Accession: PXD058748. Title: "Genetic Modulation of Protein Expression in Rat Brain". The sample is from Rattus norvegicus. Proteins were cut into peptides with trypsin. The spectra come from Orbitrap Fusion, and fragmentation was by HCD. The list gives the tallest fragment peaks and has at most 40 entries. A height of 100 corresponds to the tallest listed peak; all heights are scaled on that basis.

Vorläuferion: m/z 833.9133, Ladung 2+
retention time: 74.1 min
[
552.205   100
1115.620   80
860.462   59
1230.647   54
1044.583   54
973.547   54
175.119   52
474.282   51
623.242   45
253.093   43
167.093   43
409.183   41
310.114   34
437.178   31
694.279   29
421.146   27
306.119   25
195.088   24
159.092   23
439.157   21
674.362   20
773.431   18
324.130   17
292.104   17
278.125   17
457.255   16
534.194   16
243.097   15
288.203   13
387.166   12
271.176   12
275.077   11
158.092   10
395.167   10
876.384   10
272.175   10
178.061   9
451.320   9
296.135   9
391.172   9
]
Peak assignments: 175.119 is y1; 288.203 is y2; 474.282 is y3; 674.362 is y5; 773.431 is y6; 860.462 is y7; 973.547 is y8; 1044.583 is y9; 1115.620 is y10; 1230.647 is y11; 243.097 is b2; 437.178 is b4; 552.205 is b5; 623.242 is b6; 694.279 is b7; 158.092 is y1-NH3; 271.176 is y2-NH3; 457.255 is y3-NH3; 534.194 is b5-H2O; 876.384 is b9-H2O; 409.183 is a4; 167.093 is internal GH-CO; 195.088 is internal GH; 253.093 is internal HD; 306.119 is internal EGH-H2O; 310.114 is internal GHD; 324.130 is internal EGH; 387.166 is internal AEW; 395.167 is internal HDAA; 439.157 is internal EGHD; 159.092 is imm. W
Potential peptides: {"[Acetyl]-AEGHDAALSVAEWLR": "99%"}
Monoisotopic mass: 1665.8111 Da
Error: +0.6 ppm
Residues whose order the peaks leave open: A1-E2, G3-H4, A11-E12